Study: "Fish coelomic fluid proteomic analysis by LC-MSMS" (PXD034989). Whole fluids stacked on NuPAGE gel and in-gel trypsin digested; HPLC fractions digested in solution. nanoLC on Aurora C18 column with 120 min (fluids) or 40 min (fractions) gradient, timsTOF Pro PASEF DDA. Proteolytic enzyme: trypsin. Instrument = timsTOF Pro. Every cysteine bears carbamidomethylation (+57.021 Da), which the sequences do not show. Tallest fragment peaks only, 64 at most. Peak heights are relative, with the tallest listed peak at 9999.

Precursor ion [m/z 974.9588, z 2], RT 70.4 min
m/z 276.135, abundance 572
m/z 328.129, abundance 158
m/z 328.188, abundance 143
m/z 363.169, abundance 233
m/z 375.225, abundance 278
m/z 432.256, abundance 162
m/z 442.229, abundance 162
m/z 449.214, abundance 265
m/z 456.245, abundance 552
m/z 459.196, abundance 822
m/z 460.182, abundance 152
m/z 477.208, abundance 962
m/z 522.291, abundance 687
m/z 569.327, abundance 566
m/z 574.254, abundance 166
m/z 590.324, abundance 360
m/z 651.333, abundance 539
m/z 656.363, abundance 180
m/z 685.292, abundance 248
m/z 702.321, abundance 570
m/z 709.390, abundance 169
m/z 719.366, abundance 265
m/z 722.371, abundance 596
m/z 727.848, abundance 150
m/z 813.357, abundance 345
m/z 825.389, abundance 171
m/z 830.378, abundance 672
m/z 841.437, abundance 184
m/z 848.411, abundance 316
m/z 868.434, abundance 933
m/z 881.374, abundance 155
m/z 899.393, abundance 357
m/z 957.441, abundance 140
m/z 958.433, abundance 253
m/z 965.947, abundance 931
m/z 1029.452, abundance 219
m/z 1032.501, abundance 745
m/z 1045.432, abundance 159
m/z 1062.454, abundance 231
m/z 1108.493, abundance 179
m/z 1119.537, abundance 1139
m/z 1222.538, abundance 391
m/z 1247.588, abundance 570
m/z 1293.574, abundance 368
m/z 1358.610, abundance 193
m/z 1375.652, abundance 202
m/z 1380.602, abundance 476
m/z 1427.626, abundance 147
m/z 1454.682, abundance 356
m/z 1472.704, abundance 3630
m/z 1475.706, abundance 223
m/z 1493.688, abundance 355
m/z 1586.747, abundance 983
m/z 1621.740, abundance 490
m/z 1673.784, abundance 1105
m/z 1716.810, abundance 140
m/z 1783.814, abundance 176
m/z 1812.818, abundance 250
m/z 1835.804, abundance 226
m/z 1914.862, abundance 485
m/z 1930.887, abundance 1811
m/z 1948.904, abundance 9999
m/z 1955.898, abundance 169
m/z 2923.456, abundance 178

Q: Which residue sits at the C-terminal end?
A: K, lysine.

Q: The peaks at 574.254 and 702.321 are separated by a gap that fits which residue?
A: The distance between the peaks is 128.067, which fits the residue mass of glutamine (Q), 128.059.

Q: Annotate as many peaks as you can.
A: y3 +EVK 375.23, y4 +F 522.29, y5 +E 651.33, y6 +A 722.37, y8 +YF 1032.50, y9 +S 1119.54, y10 +Q 1247.59, y11 +Q 1375.65, y12 +P 1472.70, y13 +N 1586.75, y14 +S 1673.78, b2 +FQ 276.14, b3 +S 363.17, b4 +N 477.21, b5 +P 574.25, b6 +Q 702.32, b7 +Q 830.38, b12 1427.63, y11-NH3 1358.61, y12-H2O 1454.68, y12-H2O(2+) 727.85, y15-H2O 1783.81, b4-H2O 459.20, b4-NH3 460.18, b6-NH3 685.29, b7-NH3 813.36, b8-H2O 899.39, b9-H2O 1062.45, a4 449.21, p-H2O(2+) 965.95, p 1948.90

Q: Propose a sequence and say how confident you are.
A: FQSNPQQSYFAEFEVK (confidence 99%)
Probable co-eluting peptide: DVLQLSANMEEEGTGISR (2+, m/z 974.96): b3 328.19, y4 432.26, b4 456.25, b5 569.33, y6 590.32, b6 656.36, y7 719.37, b8 841.44, y8 848.41, y10 1108.49, y11 1222.54, y12 1293.57, y13 1380.60, y14 1493.69, y15 1621.74